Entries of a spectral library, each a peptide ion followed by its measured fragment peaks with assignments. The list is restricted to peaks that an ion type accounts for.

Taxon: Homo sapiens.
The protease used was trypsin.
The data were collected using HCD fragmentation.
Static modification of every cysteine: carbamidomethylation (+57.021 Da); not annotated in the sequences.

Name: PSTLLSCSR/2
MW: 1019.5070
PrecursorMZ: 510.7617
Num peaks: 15
157.10 49 a2
158.09 14 y1-NH3
167.08 31 b2-H2O
175.12 44 y1
185.09 46 b2
268.13 42 b3-H2O
286.14 20 b3
371.23 8 a4
399.22 13 b4
422.18 15 y3
622.30 100 y5
735.38 69 y6
818.43 6 y7-H2O
836.43 90 y7
923.47 96 y8
Chance of being right: 0.99